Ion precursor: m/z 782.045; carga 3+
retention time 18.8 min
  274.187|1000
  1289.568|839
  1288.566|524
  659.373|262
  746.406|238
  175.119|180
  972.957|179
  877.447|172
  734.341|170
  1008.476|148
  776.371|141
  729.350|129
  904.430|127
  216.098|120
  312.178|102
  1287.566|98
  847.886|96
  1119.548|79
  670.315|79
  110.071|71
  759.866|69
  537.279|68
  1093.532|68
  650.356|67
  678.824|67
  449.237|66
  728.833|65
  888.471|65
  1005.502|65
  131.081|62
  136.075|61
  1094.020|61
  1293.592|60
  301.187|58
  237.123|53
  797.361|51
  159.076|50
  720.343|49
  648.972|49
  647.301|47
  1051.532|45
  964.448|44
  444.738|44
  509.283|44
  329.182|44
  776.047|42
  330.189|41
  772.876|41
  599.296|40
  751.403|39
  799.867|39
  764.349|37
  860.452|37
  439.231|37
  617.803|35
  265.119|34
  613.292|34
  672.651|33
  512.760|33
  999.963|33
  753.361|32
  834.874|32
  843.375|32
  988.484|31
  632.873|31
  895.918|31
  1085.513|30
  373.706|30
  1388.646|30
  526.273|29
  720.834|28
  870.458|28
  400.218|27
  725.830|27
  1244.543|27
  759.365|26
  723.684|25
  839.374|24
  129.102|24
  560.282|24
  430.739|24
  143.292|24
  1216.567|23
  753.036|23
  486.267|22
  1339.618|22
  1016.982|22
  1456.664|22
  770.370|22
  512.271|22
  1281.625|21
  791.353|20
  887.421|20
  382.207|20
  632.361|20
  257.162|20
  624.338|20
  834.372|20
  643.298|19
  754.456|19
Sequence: SAGLAHLTHYC[+71.0371]NQMSPLHHR [0.90]
Modifications: propionamide on C11; Chemical formula: C100H154N34O28S2; Theoretical neutral mass: 2343.1113 Da; Matched intensity: 53%; Bonds covered: 18 of 19; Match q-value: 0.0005; Order taken from the database: P16-L17
Explained peaks:
| m/z | ion |
|---|---|
| 110.07 | immonium H |
| 131.08 | a2 |
| 136.08 | immonium Y |
| 159.08 | b2 |
| 175.12 | y1 |
| 216.10 | b3 |
| 301.19 | a4 |
| 312.18 | y2 |
| 329.18 | b4 |
| 330.19 | y5++ |
| 373.71 | y6++ |
| 382.21 | b5-H2O |
| 400.22 | b5 |
| 439.23 | y7++ |
| 444.74 | b9++ |
| 449.24 | y3 |
| 509.28 | a6 |
| 526.27 | b10++ |
| 537.28 | b6 |
| 560.28 | y9++ |
| 613.29 | b11++ |
| 647.30 | y10++ |
| 650.36 | b7 |
| 659.37 | y5 |
| 670.32 | b12++ |
| 725.83 | b13-NH3++ |
| 728.83 | y11++ |
| 729.35 | y18+++ |
| 734.34 | b13++ |
| 746.41 | y6 |
| 751.40 | b8 |
| 753.04 | y19+++ |
| 776.05 | precursor-H2O+++ |
| 776.37 | precursor-NH3+++ |
| 791.35 | b14-NH3++ |
| 797.36 | y12++ |
| 799.87 | b14++ |
| 834.37 | b15-H2O++ |
| 834.87 | b15-NH3++ |
| 839.37 | y13-NH3++ |
| 843.38 | b15++ |
| 847.89 | y13++ |
| 870.46 | b9-H2O |
| 877.45 | y7 |
| 888.47 | b9 |
| 895.92 | y14-NH3++ |
| 904.43 | y14++ |
| 964.45 | y15-NH3++ |
| 972.96 | y15++ |
| 988.48 | y8-NH3 |
| 999.96 | y16-NH3++ |
| 1005.50 | y8 |
| 1008.48 | y16++ |
| 1016.98 | b18++ |
| 1051.53 | b10 |
| 1085.51 | b19++ |
| 1093.53 | y18++ |
| 1119.55 | y9 |
| 1293.59 | y10 |
| 1339.62 | b12 |
| 1456.66 | y11 |

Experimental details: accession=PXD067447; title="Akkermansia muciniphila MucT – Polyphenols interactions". The sample was taken from Akkermansia muciniphila ATCC BAA-835. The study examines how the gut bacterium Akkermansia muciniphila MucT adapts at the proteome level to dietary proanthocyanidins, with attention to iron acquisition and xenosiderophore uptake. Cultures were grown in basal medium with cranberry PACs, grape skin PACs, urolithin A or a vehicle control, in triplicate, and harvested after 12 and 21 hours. Sample conditions: strain: MucT (ATCC BAA-835); material: cells; medium: basal medium; treatment: vehicle control; time: 21 h. The proteins underwent trypsin digestion. For these measurements the instrument was Orbitrap Exploris 480 and fragmentation was done by HCD.